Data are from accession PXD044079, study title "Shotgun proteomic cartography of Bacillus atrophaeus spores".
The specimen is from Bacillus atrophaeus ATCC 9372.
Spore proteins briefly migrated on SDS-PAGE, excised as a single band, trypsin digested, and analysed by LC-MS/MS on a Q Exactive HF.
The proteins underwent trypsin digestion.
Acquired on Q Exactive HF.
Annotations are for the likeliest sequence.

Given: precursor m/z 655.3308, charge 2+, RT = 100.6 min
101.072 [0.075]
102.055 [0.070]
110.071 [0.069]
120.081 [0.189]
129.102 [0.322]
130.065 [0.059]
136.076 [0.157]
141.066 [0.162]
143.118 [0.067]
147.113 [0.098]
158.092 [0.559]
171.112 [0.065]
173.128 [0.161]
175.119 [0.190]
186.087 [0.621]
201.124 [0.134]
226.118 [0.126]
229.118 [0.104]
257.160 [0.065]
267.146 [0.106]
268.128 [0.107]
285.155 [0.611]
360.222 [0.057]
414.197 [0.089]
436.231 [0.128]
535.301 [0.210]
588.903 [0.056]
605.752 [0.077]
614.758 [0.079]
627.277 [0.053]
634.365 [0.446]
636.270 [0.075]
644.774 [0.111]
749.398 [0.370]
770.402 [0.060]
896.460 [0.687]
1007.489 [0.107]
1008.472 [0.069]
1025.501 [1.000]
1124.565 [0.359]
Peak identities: 175.119 [y_1 +R]; 436.231 [y_3 +NF]; 535.301 [y_4 +V]; 634.365 [y_5 +V]; 749.398 [y_6 +D]; 896.460 [y_7 +F]; 1025.501 [y_8 +E]; 1124.565 [y_9 +V]; 186.087 [b_2 +NA]; 285.155 [b_3 +V]; 414.197 [b_4 +E]; 1007.489 [y_8-H2O]; 1008.472 [y_8-NH3]; 267.146 [b_3-H2O]; 268.128 [b_3-NH3]; 158.092 [a_2]; 257.160 [a_3]; 143.118 [AV-CO internal]; 171.112 [AV internal]; 201.124 [VE-CO internal]; 229.118 [VE internal]; 102.055 [imm(E)]; 120.081 [imm(F)]
Likeliest peptide: NAVEFDVVNFR
Confidence: 0.99
Mods: none
Elemental formula: C59H88N16O18
Mass error: +0.6 ppm
Share of listed intensity explained: 78%
Cleavages seen: 8 of 10
From protein: tRNA (guanine-N(1)-)-methyltransferase (trmD, A0ABM5LW69)
Neutral mass: 1308.647 Da